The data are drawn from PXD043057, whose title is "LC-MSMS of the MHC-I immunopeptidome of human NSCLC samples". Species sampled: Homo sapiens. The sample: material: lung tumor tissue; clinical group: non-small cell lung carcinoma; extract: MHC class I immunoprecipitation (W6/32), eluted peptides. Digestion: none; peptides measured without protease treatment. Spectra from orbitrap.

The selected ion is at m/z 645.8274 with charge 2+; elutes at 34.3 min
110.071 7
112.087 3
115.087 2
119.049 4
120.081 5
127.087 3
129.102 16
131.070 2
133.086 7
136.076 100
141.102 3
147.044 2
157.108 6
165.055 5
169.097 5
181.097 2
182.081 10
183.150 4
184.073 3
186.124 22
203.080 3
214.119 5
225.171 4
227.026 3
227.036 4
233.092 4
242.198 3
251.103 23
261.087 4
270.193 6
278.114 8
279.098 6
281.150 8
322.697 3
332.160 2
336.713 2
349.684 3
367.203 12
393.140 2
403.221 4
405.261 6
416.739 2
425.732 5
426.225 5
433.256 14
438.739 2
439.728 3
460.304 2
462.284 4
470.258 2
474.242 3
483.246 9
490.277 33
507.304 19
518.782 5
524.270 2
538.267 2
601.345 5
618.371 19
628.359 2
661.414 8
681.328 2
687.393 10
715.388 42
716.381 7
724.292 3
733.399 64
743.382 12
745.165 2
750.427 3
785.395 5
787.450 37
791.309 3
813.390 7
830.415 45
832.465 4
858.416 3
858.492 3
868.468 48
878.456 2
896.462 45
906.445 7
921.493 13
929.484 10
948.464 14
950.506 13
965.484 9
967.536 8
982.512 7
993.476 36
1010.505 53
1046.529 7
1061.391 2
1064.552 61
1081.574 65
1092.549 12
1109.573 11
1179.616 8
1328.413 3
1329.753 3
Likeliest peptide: RLYGKDYNVY - confident
Elemental formula: C60H87N15O17
Precursor error: -0.1 ppm
Matched intensity: 58%
Bond coverage: 8 of 9
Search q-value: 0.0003
Source protein: Ectonucleoside triphosphate diphosphohydrolase 1 (ENTPD1, P49961)
Location: 240-249
Organism: Homo sapiens
Fragment assignments: 136.076: Imm-Y, 1081.574: a(9), 733.399: b(6), 1010.505: b(8), 868.468: a(7), 896.462: b(7), 715.388: b(6)-18, 993.476: b(8)-17, 490.277: b(4), 251.103: int DY-28, 186.124: int GK, 618.371: b(5), 433.256: b(3), 367.203: b(6)^2, 1092.549: b(9)-17, 1109.573: b(9), 182.081: y(1), 281.150: y(2), 278.114: int YN, 982.512: a(8), 279.098: int DY, 270.193: b(2), 405.261: a(3), 214.119: int NV, 601.345: b(5)-17, 462.284: a(4), 439.728: b(7)-18^2, 242.198: a(2), 112.087: Imm-R-17, 878.456: b(7)-18, 393.140: int DYN